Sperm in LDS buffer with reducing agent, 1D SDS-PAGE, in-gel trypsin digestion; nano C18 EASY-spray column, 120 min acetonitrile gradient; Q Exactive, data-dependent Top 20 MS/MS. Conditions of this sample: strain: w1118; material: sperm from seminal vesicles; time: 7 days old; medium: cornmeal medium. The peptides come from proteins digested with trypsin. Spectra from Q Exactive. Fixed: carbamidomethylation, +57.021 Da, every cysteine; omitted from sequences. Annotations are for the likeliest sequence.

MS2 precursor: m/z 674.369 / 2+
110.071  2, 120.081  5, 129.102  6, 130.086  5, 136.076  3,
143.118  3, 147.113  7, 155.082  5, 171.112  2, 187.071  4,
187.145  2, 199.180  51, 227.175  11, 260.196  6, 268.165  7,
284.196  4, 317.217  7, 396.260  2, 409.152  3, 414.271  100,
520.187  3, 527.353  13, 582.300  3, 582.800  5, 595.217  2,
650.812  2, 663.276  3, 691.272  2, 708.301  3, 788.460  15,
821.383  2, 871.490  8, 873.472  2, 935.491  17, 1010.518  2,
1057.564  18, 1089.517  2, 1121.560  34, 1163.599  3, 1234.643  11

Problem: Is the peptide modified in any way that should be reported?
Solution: Yes, the peptide has oxidation on M5.

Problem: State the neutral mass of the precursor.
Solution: 1346.723 Da, where the mass equals 2 times (m/z − 1.00728).

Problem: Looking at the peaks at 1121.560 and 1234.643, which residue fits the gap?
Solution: The spacing of 113.083 matches leucine or isoleucine (L/I), whose residue mass is 113.084.

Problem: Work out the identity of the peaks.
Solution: 120.081: imm F, 129.102: y1-H2O, 130.086: y1-NH3, 143.118: int LG-CO, 147.113: y1, 155.082: int PG, 171.112: int LG, 187.071: int GE, 199.180: a2, 227.175: b2, 260.196: y2, 268.165: int LPG, 284.196: b3, 317.217: y3, 396.260: y4-H2O, 409.152: int M[Oxidation]NF, 414.271: y4, 527.353: y5, 788.460: y7, 821.383: b7, 935.491: y8, 1057.564: y10-CH4SO, 1121.560: y10, 1234.643: y11

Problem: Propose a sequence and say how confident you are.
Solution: LLGEM[Oxidation]NFLPGLK [very strong, 99%]